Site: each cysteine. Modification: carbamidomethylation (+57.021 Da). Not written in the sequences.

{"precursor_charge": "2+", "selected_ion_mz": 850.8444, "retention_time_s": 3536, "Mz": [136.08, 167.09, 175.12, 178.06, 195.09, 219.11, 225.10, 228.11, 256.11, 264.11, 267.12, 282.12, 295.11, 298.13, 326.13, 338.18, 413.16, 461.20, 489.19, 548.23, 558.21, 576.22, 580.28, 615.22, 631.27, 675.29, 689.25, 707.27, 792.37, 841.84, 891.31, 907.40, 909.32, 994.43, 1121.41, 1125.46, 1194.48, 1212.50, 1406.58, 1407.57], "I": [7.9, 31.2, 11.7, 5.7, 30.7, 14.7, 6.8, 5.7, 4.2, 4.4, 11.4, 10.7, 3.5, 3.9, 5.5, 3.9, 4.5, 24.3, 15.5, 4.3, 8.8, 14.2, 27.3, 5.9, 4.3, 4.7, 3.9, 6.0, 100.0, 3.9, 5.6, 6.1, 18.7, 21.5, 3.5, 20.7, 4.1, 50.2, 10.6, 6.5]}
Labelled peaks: 792.37 -> y6 | 1212.50 -> y10 | 167.09 -> GH-CO internal | 195.09 -> GH internal | 580.28 -> y4 | 461.20 -> a4 | 994.43 -> y8 | 1125.46 -> y9 | 909.32 -> b8 | 489.19 -> b4 | 576.22 -> b5 | 175.12 -> y1 | 267.12 -> a2 | 282.12 -> GHS internal | 1406.58 -> y12 | 558.21 -> b5-H2O | 136.08 -> Imm-Y | 225.10 -> HS internal | 907.40 -> y7 | 707.27 -> b6 | 891.31 -> b8-H2O | 326.13 -> MGH internal | 675.29 -> y11^2 | 413.16 -> MGHS internal | 264.11 -> GHS-H2O internal | 548.23 -> a5 | 1194.48 -> y10-H2O | 841.84 -> prec-H2O^2 | 338.18 -> y2 | 689.25 -> b6-H2O | 295.11 -> b2 | 1121.41 -> b10
Candidate: YMGHSMSDPDNQYR, 99%
Mods: none; Molecular formula: C70H101N21O25S2; Mass error: +1.4 ppm; Explained intensity: 91%; Bonds covered: 10 of 13

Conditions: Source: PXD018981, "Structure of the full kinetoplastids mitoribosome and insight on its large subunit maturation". The study covers Leishmania tarentolae and Trypanosoma cruzi cruzi. The protease here was trypsin. The data come from Q Exactive.